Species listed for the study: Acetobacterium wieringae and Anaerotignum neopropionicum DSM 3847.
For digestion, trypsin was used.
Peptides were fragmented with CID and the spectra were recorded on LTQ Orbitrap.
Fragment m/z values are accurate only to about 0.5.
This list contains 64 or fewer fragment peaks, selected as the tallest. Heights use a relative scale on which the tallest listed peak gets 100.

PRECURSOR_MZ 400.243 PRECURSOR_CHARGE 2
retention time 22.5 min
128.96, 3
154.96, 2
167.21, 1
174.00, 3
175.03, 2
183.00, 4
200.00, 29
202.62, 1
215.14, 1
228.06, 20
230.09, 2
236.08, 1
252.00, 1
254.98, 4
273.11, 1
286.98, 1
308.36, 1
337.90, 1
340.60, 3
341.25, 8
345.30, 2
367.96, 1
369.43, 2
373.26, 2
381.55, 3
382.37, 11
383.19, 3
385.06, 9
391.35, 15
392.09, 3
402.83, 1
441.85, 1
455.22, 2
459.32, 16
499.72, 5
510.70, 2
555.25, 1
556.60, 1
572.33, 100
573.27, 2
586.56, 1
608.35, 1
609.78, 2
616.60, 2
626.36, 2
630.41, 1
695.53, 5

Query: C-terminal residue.
That is arginine (R).

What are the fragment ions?
- y3, 345.30
- y4, 459.32
- y4++, 230.09
- y5, 572.33
- b2, 228.06
- b3, 341.25
- b4, 455.22
- a2, 200.00
- precursor-H2O++, 391.35
- y5 isotope, 573.27

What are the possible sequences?
NIINVAR
Reliability: 90%
Alternative assignments: nothing close

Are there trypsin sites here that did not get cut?
No, none.

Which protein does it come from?
Small ribosomal subunit protein uS5 (rpsE, A0A136WDA7, Anaerotignum neopropionicum), residues 70 to 76.

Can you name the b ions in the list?
b2, b3 and b4.